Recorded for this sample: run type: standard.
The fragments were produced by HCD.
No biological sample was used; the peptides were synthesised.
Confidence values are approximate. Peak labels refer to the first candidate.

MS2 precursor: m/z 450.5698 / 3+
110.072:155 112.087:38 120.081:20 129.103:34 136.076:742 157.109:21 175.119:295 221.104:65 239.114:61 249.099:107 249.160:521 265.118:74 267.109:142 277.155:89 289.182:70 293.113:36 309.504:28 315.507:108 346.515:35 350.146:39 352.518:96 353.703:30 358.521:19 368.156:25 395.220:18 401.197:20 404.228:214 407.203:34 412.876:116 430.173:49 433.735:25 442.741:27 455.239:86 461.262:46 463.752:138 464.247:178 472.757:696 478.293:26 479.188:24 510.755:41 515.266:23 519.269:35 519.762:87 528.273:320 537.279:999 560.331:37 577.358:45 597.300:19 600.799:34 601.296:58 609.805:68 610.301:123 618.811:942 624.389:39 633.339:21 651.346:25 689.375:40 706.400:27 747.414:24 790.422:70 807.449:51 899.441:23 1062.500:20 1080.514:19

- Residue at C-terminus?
  Arginine, written R.

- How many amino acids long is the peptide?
  The peptide is 10 residues long.

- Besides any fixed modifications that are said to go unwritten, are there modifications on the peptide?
  None to report.

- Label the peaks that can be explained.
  {"y1": 175.12, "y3": 478.29, "y4": 577.36, "y4++": 289.18, "y5": 706.40, "y5++": 353.70, "y6": 807.45, "y6++": 404.23, "y7++": 472.76, "y7+++": 315.51, "y8++": 537.28, "y8+++": 358.52, "y9++": 618.81, "y9+++": 412.88, "b2": 277.16, "y1-H2O": 157.11, "y3-NH3": 461.26, "y4-NH3": 560.33, "y5-NH3": 689.38, "y6-NH3": 790.42, "y6-H2O++": 395.22, "y7-H2O++": 463.75, "y7-NH3++": 464.25, "y8-H2O++": 528.27, "y9-H2O++": 609.81, "y9-NH3++": 610.30, "a2": 249.16, "internal HT-H2O": 221.10, "internal HT": 239.11, "internal EH-H2O": 249.10, "internal YE-CO": 265.12, "internal EH": 267.11, "internal YE": 293.11, "internal EHT-H2O": 350.15, "internal EHT": 368.16, "internal YEH": 430.17, "immonium H": 110.07, "immonium R-NH3": 112.09, "immonium F": 120.08, "immonium Y": 136.08}

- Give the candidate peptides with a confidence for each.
  - LYEHTEVFRR: very high